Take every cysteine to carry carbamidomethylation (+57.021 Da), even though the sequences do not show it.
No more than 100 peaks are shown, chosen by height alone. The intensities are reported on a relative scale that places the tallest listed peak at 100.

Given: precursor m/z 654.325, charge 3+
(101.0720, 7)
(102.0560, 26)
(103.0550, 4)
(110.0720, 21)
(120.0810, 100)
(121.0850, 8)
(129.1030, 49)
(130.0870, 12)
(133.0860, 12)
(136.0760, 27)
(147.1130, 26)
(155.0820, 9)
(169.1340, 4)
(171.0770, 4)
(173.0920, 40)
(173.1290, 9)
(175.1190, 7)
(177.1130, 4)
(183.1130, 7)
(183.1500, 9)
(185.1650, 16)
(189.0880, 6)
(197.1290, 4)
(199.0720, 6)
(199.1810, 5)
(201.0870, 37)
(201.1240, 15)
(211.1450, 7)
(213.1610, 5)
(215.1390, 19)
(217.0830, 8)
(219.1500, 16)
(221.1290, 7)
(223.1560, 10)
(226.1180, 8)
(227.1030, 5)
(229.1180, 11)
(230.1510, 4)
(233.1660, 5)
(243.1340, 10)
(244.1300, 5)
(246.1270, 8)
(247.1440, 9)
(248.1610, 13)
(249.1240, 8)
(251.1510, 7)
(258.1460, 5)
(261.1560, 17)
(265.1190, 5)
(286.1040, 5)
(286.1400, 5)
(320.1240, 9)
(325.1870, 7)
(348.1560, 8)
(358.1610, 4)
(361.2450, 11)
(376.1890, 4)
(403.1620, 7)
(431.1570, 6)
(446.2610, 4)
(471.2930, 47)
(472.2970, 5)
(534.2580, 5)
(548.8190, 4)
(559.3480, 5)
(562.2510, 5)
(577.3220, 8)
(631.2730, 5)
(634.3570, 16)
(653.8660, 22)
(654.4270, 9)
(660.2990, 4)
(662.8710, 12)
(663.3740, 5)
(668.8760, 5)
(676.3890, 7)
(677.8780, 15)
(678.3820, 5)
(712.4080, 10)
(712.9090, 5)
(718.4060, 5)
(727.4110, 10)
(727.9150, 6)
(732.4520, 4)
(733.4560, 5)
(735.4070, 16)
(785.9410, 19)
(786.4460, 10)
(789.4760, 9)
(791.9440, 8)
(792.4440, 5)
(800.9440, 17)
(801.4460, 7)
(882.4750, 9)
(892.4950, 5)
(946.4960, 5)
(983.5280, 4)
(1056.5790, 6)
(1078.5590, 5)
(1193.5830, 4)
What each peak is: 102.0560 -> imm(E); 120.0810 -> imm(F); 121.0850 -> imm(F) 13C; 129.1030 -> y1-H2O; 130.0870 -> y1-NH3; 136.0760 -> imm(Y); 147.1130 -> y1; 215.1390 -> a2; 243.1340 -> b2; 244.1300 -> y2-NH3; 261.1560 -> y2; 320.1240 -> int N[Deamidated]GF; 325.1870 -> int PLN; 358.1610 -> b3; 471.2930 -> y4; 472.2970 -> y4 13C; 534.2580 -> a5; 562.2510 -> b5; 634.3570 -> y5; 735.4070 -> y6; 882.4750 -> y7; 983.5280 -> y8
Candidate: IEN[Deamidated]GFLSESTFTYPLNK
How sure: 0.98
Modifications: deamidation on N3; Formula: C90H133N19O30; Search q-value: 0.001; Stretches of unproven order: I1-E2, G4-F5, L6-S9, P14-L15

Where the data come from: The proteins underwent trypsin digestion. Instrument for these spectra: Q Exactive HF-X.